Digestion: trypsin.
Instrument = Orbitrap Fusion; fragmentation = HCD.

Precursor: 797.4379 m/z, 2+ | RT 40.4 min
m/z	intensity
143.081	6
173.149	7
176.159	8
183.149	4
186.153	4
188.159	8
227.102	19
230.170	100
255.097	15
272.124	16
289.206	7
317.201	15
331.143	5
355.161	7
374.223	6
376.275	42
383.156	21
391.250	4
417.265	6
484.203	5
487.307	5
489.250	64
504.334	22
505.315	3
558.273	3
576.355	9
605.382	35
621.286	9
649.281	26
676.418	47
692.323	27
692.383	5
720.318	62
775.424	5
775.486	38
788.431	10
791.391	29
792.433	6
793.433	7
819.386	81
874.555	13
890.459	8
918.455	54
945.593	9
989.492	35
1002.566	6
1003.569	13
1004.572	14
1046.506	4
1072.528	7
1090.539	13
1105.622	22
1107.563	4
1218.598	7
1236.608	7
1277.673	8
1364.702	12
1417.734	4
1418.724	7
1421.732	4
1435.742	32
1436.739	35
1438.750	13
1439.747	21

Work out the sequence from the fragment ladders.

The neutral mass is 1592.861 Da for the 2+ precursor at m/z 797.4379.

y series, C-terminal residue first, counted from water plus a proton (19.018):
y1 376.275: +357.257 = K(+229.16)
y2 504.334: +128.059 = Q
y3 605.382: +101.048 = T
y4 676.418: +71.036 = A
y5 775.486: +99.068 = V
y6 874.555: +99.069 = V
y7 945.593: +71.038 = A
y8 1105.622: +160.029 = C(+57.02)
y10 1277.673: +172.051 = a gap, perhaps D + G
From the last y ion to the whole peptide (MH+): 316.20 = S with the terminal +229.16

For the b series, read from the N-terminus and start from a proton (1.007):
b1 317.201: +316.194 = S with the terminal +229.16
b2 374.223: +57.022 = G
b3 489.250: +115.027 = D
b4 649.281: +160.031 = C(+57.02)
b5 720.318: +71.037 = A
b6 819.386: +99.068 = V
b7 918.455: +99.069 = V
b8 989.492: +71.037 = A
b9 1090.539: +101.047 = T
b10 1218.598: +128.059 = Q
The gap from the last b ion to the whole peptide (MH+, less water) is 357.26, which corresponds to K(+229.16)

For the matched peptide, [TMT6plex]-SGDC[Carbamidomethyl]AVVATQK[TMT6plex], the calculated mass is 1592.860 Da.

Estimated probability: 99%
Marked peaks: 376.275 -> y1 +K[TMT6plex], 504.334 -> y2 +Q, 605.382 -> y3 +T, 676.418 -> y4 +A, 775.486 -> y5 +V, 874.555 -> y6 +V, 945.593 -> y7 +A, 1105.622 -> y8 +C[Carbamidomethyl], 1277.673 -> y10 +GD, 317.201 -> b1 +[TMT6plex]-S, 374.223 -> b2 +G, 489.250 -> b3 +D, 649.281 -> b4 +C[Carbamidomethyl], 720.318 -> b5 +A, 819.386 -> b6 +V, 918.455 -> b7 +V, 989.492 -> b8 +A, 1090.539 -> b9 +T, 1218.598 -> b10 +Q, 487.307 -> y2-NH3, 1072.528 -> b9-H2O, 289.206 -> a1, 621.286 -> a4, 692.323 -> a5, 791.391 -> a6, 890.459 -> a7, 788.431 -> precursor-H2O++, 331.143 -> internal C[Carbamidomethyl]AV, 230.170 -> intact tag